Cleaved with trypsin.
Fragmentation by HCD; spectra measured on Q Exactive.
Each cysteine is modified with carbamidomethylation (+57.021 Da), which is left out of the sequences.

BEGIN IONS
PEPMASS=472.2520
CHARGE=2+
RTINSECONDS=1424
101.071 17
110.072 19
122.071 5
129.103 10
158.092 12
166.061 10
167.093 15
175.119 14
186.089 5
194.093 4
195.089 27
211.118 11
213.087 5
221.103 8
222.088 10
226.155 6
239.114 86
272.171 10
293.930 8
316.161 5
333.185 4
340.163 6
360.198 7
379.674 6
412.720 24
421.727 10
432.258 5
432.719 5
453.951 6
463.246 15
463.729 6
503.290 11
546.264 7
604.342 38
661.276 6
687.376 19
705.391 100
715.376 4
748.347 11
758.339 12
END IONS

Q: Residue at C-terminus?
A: The residue is arginine (R).

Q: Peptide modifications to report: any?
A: Nope.

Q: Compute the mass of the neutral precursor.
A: By the relation M = (m/z − 1.00728) × 2, M is 942.489 Da.

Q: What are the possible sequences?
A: {"THTTAVSAR": "99%"}

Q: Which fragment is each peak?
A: [(110.072, "Imm-H"), (158.092, "y1-NH3"), (175.119, "y1"), (211.118, "a2"), (221.103, "b2-H2O"), (239.114, "b2"), (316.161, "y3-NH3"), (333.185, "y3"), (340.163, "b3"), (412.720, "y8-H2O 2+"), (421.727, "y8 2+"), (432.258, "y4"), (463.246, "precursor-H2O 2+"), (503.290, "y5"), (604.342, "y6"), (687.376, "y7-H2O"), (705.391, "y7")]

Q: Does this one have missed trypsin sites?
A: Missed cleavages: none.

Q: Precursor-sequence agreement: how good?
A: The mass error is +1.2 ppm, as the calculated m/z is 472.2514.